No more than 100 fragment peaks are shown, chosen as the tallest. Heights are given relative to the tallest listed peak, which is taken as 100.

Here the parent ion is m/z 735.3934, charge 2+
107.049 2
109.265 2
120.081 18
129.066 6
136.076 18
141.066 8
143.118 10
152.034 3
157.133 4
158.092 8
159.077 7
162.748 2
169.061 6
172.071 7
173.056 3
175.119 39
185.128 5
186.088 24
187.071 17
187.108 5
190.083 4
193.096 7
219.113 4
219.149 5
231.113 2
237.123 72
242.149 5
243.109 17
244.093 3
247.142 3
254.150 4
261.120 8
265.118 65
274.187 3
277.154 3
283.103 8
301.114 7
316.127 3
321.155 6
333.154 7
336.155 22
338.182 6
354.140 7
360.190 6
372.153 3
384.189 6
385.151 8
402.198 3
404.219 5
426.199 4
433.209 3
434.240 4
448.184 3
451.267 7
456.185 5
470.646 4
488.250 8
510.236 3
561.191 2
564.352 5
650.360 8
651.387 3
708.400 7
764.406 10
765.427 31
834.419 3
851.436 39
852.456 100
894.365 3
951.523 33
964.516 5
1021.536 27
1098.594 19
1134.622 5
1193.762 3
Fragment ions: 136.076 = imm. Y, 158.092 = y1-17, 175.119 = y1, 237.123 = a2, 242.149 = int(ALG), 265.118 = b2, 274.187 = y2, 316.127 = int(SNGG), 336.155 = b3, 488.250 = b5-18, 650.360 = y6, 764.406 = y7, 851.436 = y8, 964.516 = y9, 1021.536 = y10, 1134.622 = y11
Rank 1: TYALGISNGGYVVR (fairly confident)
Elemental formula: C66H104N18O20 | Mass error: +3.3 ppm | Neutral mass: 1468.772 Da | Residues the ladder does not order: T1-Y2, G9-V12
Apparently also in the isolation window: ADGQFVSGGSILYR, 2+, precursor 735.37. Ions: 187.071 = b2, 244.093 = b3, 338.182 = y2, 372.153 = b4, 451.267 = y3, 564.352 = y4, 708.400 = y6, 765.427 = y7, 852.456 = y8, 951.523 = y9, 1098.594 = y10

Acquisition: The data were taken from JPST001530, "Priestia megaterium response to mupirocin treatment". Sample source (organism): Priestia megaterium NBRC 15308 = ATCC 14581. Proteomic analysis of Priestia megaterium cells on a Q Exactive mass spectrometer. Sample conditions: strain: NBRC 15308 (ATCC 14581). enzyme=trypsin. Tandem mass spectra were obtained on Q Exactive.